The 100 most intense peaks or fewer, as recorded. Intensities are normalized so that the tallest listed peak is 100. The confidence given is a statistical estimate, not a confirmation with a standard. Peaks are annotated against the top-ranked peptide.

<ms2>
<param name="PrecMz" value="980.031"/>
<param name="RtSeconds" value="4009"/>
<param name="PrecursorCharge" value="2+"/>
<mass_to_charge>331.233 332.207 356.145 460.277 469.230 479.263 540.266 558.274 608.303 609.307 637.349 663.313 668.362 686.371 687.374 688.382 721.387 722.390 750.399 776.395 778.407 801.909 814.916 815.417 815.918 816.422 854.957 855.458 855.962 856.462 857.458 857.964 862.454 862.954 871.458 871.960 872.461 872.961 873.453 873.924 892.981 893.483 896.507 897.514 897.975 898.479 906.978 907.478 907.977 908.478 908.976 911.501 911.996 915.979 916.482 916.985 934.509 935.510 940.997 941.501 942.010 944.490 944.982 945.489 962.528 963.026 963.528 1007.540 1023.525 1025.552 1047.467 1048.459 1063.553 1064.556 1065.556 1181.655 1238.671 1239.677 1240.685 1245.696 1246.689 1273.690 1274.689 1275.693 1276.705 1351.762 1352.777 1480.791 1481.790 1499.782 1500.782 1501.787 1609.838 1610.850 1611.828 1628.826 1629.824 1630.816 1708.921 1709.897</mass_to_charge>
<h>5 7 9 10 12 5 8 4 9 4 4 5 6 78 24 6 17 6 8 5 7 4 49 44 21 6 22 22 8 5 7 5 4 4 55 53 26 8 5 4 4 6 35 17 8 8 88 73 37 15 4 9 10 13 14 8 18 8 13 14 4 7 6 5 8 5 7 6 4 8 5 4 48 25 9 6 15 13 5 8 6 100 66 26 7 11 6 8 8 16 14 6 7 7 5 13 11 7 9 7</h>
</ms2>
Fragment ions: {"331.233": "y3", "460.277": "y4", "686.371": "y6", "896.507": "y8", "1025.552": "y9", "1181.655": "y10", "1238.671": "y11", "1351.762": "y12", "1480.791": "y13", "1609.838": "y14", "1708.921": "y15", "854.957": "y15++", "911.501": "y16++", "479.263": "b4", "608.303": "b5", "721.387": "b6", "778.407": "b7", "934.509": "b8", "1063.553": "b9", "1273.690": "b11", "637.349": "b11++", "1499.782": "b13", "750.399": "b13++", "1628.826": "b14", "814.916": "b14++", "871.458": "b15++", "906.978": "b16++", "668.362": "y6-H2O", "1007.540": "y9-H2O", "332.207": "b3-H2O", "862.454": "b15-H2O++", "897.975": "b16-H2O++", "1245.696": "a11", "356.145": "int. PEE", "469.230": "int. LPEE", "540.266": "int. PEELA", "609.307": "b5 iso1", "687.374": "y6 iso1", "688.382": "y6 iso2", "722.390": "b6 iso1", "815.417": "b14++ iso1", "815.918": "b14++ iso2", "816.422": "b14++ iso3", "855.458": "y15++ iso1", "855.962": "y15++ iso2", "856.462": "y15++ iso3", "862.954": "b15-H2O++ iso1", "871.960": "b15++ iso1", "872.461": "b15++ iso2", "872.961": "b15++ iso3", "897.514": "y8 iso1", "898.479": "b16-H2O++ iso1", "907.478": "b16++ iso1", "907.977": "b16++ iso2", "908.478": "b16++ iso3", "911.996": "y16++ iso1", "935.510": "b8 iso1", "1064.556": "b9 iso1", "1065.556": "b9 iso2", "1239.677": "y11 iso1", "1240.685": "y11 iso2", "1246.689": "a11 iso1", "1274.689": "b11 iso1", "1275.693": "b11 iso2", "1276.705": "b11 iso3", "1481.790": "y13 iso1", "1500.782": "b13 iso1", "1501.787": "b13 iso2", "1610.850": "y14 iso1", "1629.824": "b14 iso1", "1630.816": "b14 iso2"}
Best match: HLVQ(deam)ELGREPLPEELAK
How sure: very strong
Not ruled out: none close
Formula: C87H143N23O28; Theoretical neutral mass: 1958.0473 Da; Matched intensity: 88%; Backbone bonds with an ion: 14 of 16; Observed mass: 1958.047 Da; Residues the ladder does not order: P10-L11, P12-E13

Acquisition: The peptides come from proteins digested with trypsin. Instrument and fragmentation method: LTQ Orbitrap Velos, CID.